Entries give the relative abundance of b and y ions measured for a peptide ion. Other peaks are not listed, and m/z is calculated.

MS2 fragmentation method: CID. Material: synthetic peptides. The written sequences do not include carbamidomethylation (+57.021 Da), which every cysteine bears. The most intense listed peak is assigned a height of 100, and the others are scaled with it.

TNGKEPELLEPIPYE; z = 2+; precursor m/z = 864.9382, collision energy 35
[
[273.119 1] = b3
[311.124 4] = y2
[401.214 1] = b4
[408.177 76] = y3
[435.222 1] = b8^2
[521.261 2] = y4
[530.257 9] = b5
[556.285 1] = b10^2
[604.812 1] = b11^2
[618.313 30] = y5
[627.310 1] = b6
[661.354 2] = b12^2
[709.880 3] = b13^2
[747.356 35] = y6
[756.352 5] = b7
[757.393 7] = y13^2
[791.412 11] = b14^2
[814.414 1] = y14^2
[869.436 1] = b8
[973.524 5] = y8
[982.520 54] = b9
[1102.567 1] = y9
[1111.563 49] = b10
[1199.619 15] = y10
[1208.616 1] = b11
[1321.700 100] = b12
[1328.662 4] = y11
[1418.753 1] = b13
[1456.757 1] = y12
[1513.778 2] = y13
[1581.816 1] = b14
[1627.821 1] = y14
]

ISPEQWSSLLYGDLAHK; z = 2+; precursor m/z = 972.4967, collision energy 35
[
[284.172 1] = y2
[298.176 1] = b3
[355.209 4] = y3
[427.219 1] = b4
[458.748 1] = y8^2
[468.293 6] = y4
[515.290 1] = y9^2
[555.277 1] = b5
[583.320 2] = y5
[602.322 1] = y11^2
[640.341 12] = y6
[695.362 1] = y12^2
[741.357 4] = b6
[759.391 3] = y13^2
[803.405 20] = y7
[823.912 1] = y14^2
[828.389 4] = b7
[872.439 100] = y15^2
[899.444 4] = b16^2
[915.955 8] = y16^2
[916.489 21] = y8
[1028.505 4] = b9
[1029.573 8] = y9
[1116.605 10] = y10
[1141.589 5] = b10
[1203.637 20] = y11
[1304.652 4] = b11
[1361.674 1] = b12
[1389.716 13] = y12
[1476.701 3] = b13
[1517.775 3] = y13
[1589.785 1] = b14
[1646.817 1] = y14
[1660.822 2] = b15
[1743.870 1] = y15
[1797.881 1] = b16
]

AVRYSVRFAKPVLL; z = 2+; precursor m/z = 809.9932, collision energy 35
[
[245.186 2] = y2
[327.214 11] = b3
[344.254 1] = y3
[394.257 1] = y7^2
[416.743 3] = b7^2
[441.307 12] = y4
[472.308 2] = y8^2
[490.277 3] = b4
[565.358 4] = y10^2
[569.402 6] = y5
[577.309 5] = b5
[589.843 46] = b10^2
[638.370 5] = b11^2
[640.439 3] = y6
[646.890 2] = y11^2
[676.378 8] = b6
[687.904 19] = b12^2
[724.940 14] = y12^2
[744.446 100] = b13^2
[774.475 20] = y13^2
[787.508 46] = y7
[832.479 5] = b7
[943.609 4] = y8
[979.547 2] = b8
[1042.677 4] = y9
[1050.584 19] = b9
[1129.709 10] = y10
[1178.679 4] = b10
[1275.732 4] = b11
[1292.772 28] = y11
[1374.800 1] = b12
]

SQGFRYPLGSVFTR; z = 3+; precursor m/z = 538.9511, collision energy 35
[
[175.119 1] = y1
[212.121 1] = y3^2
[216.098 15] = b2
[261.655 1] = y4^2
[273.119 1] = b3
[276.167 2] = y2
[288.648 1] = b5^2
[305.171 1] = y5^2
[333.682 1] = y6^2
[370.180 1] = b6^2
[390.224 1] = y7^2
[418.706 4] = b7^2
[420.188 1] = b4
[423.235 20] = y3
[438.751 6] = y8^2
[503.759 6] = b9^2
[520.282 3] = y9^2
[522.303 7] = y4
[547.275 3] = b10^2
[576.289 1] = b5
[596.809 10] = b11^2
[598.333 5] = y10^2
[609.336 5] = y5
[666.357 28] = y6
[670.343 2] = b12^2
[671.867 6] = y11^2
[700.378 100] = y12^2
[720.867 1] = b13^2
[739.352 4] = b6
[764.407 1] = y13^2
[779.441 3] = y7
[836.405 1] = b7
[876.494 1] = y8
[949.489 1] = b8
[1006.510 1] = b9
[1039.557 1] = y9
[1093.542 1] = b10
[1192.611 1] = b11
[1195.658 1] = y10
]